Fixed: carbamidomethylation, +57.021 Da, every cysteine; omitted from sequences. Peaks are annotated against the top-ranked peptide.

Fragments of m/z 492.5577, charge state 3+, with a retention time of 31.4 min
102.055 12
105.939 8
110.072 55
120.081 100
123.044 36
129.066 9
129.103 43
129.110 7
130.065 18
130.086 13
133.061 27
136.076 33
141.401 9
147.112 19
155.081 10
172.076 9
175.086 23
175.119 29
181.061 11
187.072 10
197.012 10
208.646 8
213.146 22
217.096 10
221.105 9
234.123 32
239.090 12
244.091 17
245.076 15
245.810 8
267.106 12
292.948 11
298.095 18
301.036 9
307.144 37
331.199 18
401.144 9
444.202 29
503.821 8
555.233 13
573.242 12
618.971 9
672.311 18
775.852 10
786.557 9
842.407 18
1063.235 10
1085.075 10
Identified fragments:
m/z 147.112: y1 +K
m/z 307.144: y2 +C
m/z 444.202: y3 +H
m/z 573.242: y4 +E
m/z 672.311: y5 +V
m/z 842.407: y7 +GL
m/z 129.103: y1-H2O
m/z 130.086: y1-NH3
m/z 555.233: y4-H2O
m/z 234.123: a2
m/z 102.055: imm. E
m/z 110.072: imm. H
m/z 120.081: imm. F
Rank 1: NFDQEGLVEHCK
Confidence in the match: 99%
Modifications: only the fixed ones | Molecular formula: C62H94N18O22S | Calculated mass: 1474.6511 Da | Explained intensity: 45% | Cleavages seen: 6 of 11 | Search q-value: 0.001 | From protein: E3 ubiquitin-protein ligase RNF114 (RNF114, Q9Y508) | Protein positions: 150-161 | Protein's organism: Homo sapiens | Residues the ladder does not order: N1-E5, G6-L7

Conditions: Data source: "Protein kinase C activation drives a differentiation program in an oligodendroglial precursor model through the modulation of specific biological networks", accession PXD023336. The sample was taken from Homo sapiens. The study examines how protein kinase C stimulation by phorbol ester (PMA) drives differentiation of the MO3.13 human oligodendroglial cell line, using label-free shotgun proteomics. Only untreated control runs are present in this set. Sample conditions: strain: MO3.13 oligodendroglial cell line; material: cells; treatment: untreated control; medium: DMEM high glucose with 10% FBS. Digested with trypsin. Setup: Q Exactive, HCD.